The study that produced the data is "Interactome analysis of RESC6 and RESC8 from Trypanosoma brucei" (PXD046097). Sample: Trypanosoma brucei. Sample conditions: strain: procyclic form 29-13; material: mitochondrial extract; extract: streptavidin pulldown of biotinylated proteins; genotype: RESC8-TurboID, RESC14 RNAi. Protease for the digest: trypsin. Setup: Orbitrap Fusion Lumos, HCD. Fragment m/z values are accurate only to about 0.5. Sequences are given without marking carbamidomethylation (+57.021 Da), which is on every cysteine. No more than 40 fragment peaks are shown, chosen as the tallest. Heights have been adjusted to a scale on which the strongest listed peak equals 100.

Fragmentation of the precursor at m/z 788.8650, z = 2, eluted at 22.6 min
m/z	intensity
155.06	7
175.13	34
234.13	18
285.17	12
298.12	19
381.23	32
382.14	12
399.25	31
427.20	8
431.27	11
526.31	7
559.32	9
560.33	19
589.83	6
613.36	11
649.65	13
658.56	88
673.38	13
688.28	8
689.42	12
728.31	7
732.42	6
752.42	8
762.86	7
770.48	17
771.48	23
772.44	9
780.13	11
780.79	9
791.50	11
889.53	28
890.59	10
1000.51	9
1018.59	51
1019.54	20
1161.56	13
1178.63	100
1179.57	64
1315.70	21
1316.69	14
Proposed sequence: NFHCEVTEEQKR (0.99)
Modifications: only the fixed ones | Calculated mass: 1575.7100 Da | Precursor mass error: +3.5 ppm | Share of listed intensity explained: 77% | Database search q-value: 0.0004 | Organism: Trypanosoma brucei | Measured neutral mass: 1575.715 Da
What each peak is:
155.06	7	?
175.13	34	y1
234.13	18	a2
285.17	12	y2-18
298.12	19	?
381.23	32	b3-18
382.14	12	?
399.25	31	b3
427.20	8	?
431.27	11	y3
526.31	7	?
559.32	9	b4
560.33	19	y4
589.83	6	y9^2+
613.36	11	?
649.65	13	?
658.56	88	y10^2+
673.38	13	?
688.28	8	b5
689.42	12	y5
728.31	7	?
732.42	6	?
752.42	8	?
762.86	7	?
770.48	17	?
771.48	23	?
772.44	9	?
780.13	11	p-18^2+
780.79	9	?
791.50	11	?
889.53	28	y7
890.59	10	y7 isotope
1000.51	9	b8-17 or y8-18
1018.59	51	y8
1019.54	20	y8 isotope
1161.56	13	y9-17
1178.63	100	y9
1179.57	64	y9 isotope
1315.70	21	y10
1316.69	14	y10 isotope